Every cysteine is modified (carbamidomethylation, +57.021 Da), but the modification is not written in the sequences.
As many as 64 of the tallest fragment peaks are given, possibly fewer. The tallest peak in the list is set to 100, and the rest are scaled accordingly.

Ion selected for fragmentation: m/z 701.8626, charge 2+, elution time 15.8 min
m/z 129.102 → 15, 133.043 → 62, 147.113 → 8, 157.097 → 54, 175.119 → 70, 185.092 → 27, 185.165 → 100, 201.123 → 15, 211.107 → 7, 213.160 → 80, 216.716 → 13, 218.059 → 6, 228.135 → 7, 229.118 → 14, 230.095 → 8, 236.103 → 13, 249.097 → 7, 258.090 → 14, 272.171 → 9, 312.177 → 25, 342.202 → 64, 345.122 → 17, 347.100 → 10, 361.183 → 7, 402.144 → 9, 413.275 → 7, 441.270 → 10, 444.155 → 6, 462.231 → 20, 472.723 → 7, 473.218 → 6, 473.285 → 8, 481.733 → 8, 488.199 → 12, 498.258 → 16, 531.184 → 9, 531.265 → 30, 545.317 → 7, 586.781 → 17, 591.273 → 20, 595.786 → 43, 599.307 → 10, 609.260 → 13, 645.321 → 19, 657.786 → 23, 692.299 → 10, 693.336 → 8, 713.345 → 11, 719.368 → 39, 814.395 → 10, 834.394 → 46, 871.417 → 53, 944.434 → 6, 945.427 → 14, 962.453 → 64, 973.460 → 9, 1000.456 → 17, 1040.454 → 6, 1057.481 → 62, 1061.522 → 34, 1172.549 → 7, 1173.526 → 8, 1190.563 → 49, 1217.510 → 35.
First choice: LVEVQDKETGER
Confidence: 0.99
Modified residues: none
Elemental formula: C58H99N17O23
Calculated monoisotopic mass: 1401.7100 Da
Precursor mass error: +0.5 ppm
Explained intensity: 56%
Cleavages seen: 10 of 11
Precursor neutral mass: 1401.711 Da
Identified fragments: 185.165 (a_2), 213.160 (b_2), 175.119 (y_1), 342.202 (b_3), 962.453 (y_8), 1190.563 (y_10), 834.394 (y_7), 595.786 (y_10++), 719.368 (y_6), 1061.522 (y_9), 531.265 (y_9++), 462.231 (y_4), 591.273 (y_5), 645.321 (y_11++), 586.781 (y_10-H2O++), 201.123 (int. VE-CO), 945.427 (y_8-NH3), 229.118 (int. VE), 441.270 (b_4), 481.733 (y_8++), 228.135 (int. VQ), 1172.549 (y_10-H2O), 211.107 (int. VE-H2O), 472.723 (y_8-H2O++), 361.183 (y_3), 413.275 (a_4), 473.218 (y_8-NH3++)
Probably co-isolated: SPCGEGTNTWHR (2+, m/z 701.30): 185.092 (b_2), 312.177 (y_2), 345.122 (b_3), 402.144 (b_4), 498.258 (y_3), 531.184 (b_5), 599.307 (y_4), 713.345 (y_5), 814.395 (y_6), 871.417 (y_7), 1000.456 (y_8), 1057.481 (y_9), 1217.510 (y_10)

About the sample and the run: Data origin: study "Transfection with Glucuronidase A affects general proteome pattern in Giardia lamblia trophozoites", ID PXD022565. Sample from Giardia duodenalis assemblage B. Experimental condition: strain: WBC6; material: trophozoites; genotype: wild type (untransfected); medium: modified TYI-S-33. The sample was digested using trypsin. Fragmentation was carried out by HCD, with Q Exactive HF as the instrument.